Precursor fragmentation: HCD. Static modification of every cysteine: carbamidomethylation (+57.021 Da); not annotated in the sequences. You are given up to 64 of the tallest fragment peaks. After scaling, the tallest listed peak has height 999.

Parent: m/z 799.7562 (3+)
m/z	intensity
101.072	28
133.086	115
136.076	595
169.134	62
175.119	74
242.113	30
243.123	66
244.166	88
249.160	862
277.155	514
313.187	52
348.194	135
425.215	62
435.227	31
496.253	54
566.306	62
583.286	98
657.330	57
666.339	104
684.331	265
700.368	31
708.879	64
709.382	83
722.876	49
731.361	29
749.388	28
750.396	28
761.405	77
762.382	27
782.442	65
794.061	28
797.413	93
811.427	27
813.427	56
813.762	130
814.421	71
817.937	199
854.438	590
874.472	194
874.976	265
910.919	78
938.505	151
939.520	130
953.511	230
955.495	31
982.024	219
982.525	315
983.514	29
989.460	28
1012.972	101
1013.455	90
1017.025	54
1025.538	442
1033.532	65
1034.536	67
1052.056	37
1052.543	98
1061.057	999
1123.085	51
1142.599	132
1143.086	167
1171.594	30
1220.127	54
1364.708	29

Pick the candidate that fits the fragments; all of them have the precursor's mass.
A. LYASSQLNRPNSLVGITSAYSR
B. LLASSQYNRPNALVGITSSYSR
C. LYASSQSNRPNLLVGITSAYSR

Final answer: A, LYASSQLNRPNSLVGITSAYSR.

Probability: 0.99
Ions assigned:
101.072: immonium Q
136.076: immonium Y
175.119: y1
249.160: a2
277.155: b2
348.194: b3
425.215: y3
435.227: b4
496.253: y4
583.286: y5
657.330: b12-H2O^2
666.339: b12^2
684.331: y6
722.876: b13^2
797.413: y7
817.937: y15^2
854.438: y8
874.472: y16^2
874.976: y16^2 iso1
938.505: y17^2
953.511: y9
982.024: y18^2
982.525: y18^2 iso1
1017.025: y19-NH3^2
1025.538: y19^2
1033.532: b9
1034.536: b9 iso1
1052.056: y20-H2O^2
1052.543: y20-NH3^2
1061.057: y20^2
1142.599: y21^2
1364.708: y13